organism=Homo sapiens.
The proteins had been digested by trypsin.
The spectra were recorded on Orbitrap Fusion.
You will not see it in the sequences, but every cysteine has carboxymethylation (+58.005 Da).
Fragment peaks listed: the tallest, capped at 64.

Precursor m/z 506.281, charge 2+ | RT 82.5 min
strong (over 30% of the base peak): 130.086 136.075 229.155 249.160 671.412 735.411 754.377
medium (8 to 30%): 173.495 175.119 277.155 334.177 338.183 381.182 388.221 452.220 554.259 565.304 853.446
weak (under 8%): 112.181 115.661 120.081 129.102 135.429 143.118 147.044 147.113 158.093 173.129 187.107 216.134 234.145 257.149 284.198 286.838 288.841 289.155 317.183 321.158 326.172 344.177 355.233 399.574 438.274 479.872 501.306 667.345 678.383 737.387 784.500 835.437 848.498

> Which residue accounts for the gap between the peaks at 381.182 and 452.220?
Spacing 71.038 -> alanine (A), residue mass 71.037.

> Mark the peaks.
147.113,y1 +K
234.145,y2 +S
381.182,y3 +M(+15.99)
452.220,y4 +A
565.304,y5 +L
678.383,y6 +L
735.411,y7 +G
848.498,y8 +L
277.155,b2 +YL
334.177,b3 +G
129.102,y1-H2O
130.086,y1-NH3
216.134,y2-H2O
317.183,y3-CH4SO
388.221,y4-CH4SO
501.306,y5-CH4SO
671.412,y7-CH4SO
784.500,y8-CH4SO
249.160,a2
284.198,internal LGL
355.233,internal GLLA
136.075,Y immonium

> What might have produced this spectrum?
YLGLLAM(+15.99)SK 99%

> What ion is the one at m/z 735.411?
It is y7 at m/z 735.411: the last 7 residues (GLLAMSK), charge 1+.

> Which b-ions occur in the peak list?
b2 and b3.